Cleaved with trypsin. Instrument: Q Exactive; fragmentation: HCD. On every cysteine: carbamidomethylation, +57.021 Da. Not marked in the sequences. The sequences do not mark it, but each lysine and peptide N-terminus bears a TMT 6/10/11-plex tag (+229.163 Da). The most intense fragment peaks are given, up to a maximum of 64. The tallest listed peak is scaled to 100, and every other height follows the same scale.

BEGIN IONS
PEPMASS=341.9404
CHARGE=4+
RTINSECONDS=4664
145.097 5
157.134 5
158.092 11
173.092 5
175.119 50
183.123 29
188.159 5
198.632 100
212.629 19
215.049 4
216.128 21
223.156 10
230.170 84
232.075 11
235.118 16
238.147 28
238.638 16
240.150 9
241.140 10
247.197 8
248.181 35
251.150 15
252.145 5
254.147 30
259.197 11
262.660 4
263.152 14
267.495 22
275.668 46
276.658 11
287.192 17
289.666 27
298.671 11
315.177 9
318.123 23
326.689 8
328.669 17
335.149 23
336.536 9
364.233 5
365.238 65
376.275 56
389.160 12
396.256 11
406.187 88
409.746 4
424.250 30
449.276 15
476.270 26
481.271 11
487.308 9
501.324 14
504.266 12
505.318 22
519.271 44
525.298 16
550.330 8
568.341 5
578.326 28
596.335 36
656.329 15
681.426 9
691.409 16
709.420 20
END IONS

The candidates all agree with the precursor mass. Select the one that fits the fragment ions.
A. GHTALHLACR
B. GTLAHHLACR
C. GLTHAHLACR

Answer: A
b and y ions matched to peaks: 14 for A, 9 for B and 9 for C.

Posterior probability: 0.99
Peak labels: [(175.119, "y1"), (335.149, "y2"), (406.187, "y3"), (519.271, "y4"), (656.329, "y5"), (328.669, "y5++"), (287.192, "b1"), (424.250, "b2"), (212.629, "b2++"), (525.298, "b3"), (263.152, "b3++"), (596.335, "b4"), (298.671, "b4++"), (709.420, "b5"), (158.092, "y1-NH3"), (318.123, "y2-NH3"), (389.160, "y3-NH3"), (254.147, "b3-H2O++"), (578.326, "b4-H2O"), (289.666, "b4-H2O++"), (691.409, "b5-H2O"), (259.197, "a1"), (396.256, "a2"), (568.341, "a4"), (681.426, "a5"), (145.097, "internal TA-CO"), (173.092, "internal TA"), (223.156, "internal LH-CO"), (232.075, "internal AC"), (251.150, "internal LH"), (364.233, "internal LHL"), (230.170, "cleaved tag")]